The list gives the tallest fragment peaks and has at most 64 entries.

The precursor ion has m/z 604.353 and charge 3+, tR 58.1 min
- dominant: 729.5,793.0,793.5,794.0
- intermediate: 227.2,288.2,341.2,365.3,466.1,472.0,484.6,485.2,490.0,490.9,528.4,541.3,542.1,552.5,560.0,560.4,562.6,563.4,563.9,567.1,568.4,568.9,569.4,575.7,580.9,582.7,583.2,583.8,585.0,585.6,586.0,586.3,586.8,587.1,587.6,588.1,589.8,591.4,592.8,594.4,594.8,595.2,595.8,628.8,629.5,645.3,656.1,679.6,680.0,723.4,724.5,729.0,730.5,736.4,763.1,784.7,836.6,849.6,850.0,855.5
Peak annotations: 793.0 = y13(2+), 679.6 = y11(2+), 227.2 = b2, 288.2 = y2, 849.6 = y14(2+), 341.2 = b3, 628.8 = y10(2+)
Peptide matches:
* IINLTELELNRVDIR: 99%
Modifications: none; Calculated mass: 1810.0312 Da; Intensity explained: 17%; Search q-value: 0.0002

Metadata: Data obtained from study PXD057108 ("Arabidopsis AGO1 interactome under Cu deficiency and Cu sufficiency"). The sample was prepared from Arabidopsis thaliana. The study searches for proteins interacting with ARGONAUTE 1 (AGO1) in Arabidopsis seedlings grown under copper deficiency or copper sufficiency. Twin-Strep-tagged AGO1 complexes from independent transgenic lines were affinity purified and identified by tandem MS, with a TST-GFP line as a control for nonspecific binding. Sample conditions: strain: Col-0; material: seedlings; time: 12 days growth; extract: Strep-Tactin affinity purification of TST-AGO1 complexes. For digestion, trypsin was used. Tandem mass spectra were obtained on Orbitrap Fusion by means of CID fragmentation. Fragment masses are of low resolution, good to about 0.5 m/z.